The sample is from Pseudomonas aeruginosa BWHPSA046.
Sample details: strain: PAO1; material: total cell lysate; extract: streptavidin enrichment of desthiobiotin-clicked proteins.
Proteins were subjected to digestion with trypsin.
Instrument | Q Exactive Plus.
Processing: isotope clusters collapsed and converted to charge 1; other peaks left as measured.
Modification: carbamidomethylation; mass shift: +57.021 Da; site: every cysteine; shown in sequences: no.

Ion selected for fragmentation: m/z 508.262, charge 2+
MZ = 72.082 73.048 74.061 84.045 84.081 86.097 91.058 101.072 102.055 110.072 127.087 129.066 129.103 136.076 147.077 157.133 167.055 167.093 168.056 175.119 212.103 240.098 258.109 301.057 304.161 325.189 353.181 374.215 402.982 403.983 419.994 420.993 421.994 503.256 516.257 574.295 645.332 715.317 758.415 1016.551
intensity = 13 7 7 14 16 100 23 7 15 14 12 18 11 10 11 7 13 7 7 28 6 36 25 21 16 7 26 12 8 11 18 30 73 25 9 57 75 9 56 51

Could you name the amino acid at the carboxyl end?
R (arginine).

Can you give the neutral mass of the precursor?
First m/z − 1.00728, then × 2: 1014.509 Da.

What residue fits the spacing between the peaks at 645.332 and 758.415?
The match is leucine or isoleucine (L/I): gap 113.083, residue mass 113.084.

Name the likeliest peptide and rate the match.
EQLAAEQAR
Est. probability: 99%

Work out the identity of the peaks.
* 175.119 = y1
* 374.215 = y3
* 503.256 = y4
* 574.295 = y5
* 645.332 = y6
* 758.415 = y7
* 258.109 = b2
* 240.098 = b2-H2O
* 353.181 = b3-H2O
* 102.055 = a1
* 84.045 = Imm-E-H2O
* 86.097 = Imm-L/I
* 101.072 = Imm-Q

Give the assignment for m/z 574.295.
The peak at m/z 574.295 comes from y5, that is, the last 5 residues (AEQAR), charge 1+.

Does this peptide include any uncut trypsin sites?
No, none.

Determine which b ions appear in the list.
b2.

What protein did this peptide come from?
Polyphosphate:AMP phosphotransferase (PA3455, Q9HYF1), residues 276 to 284.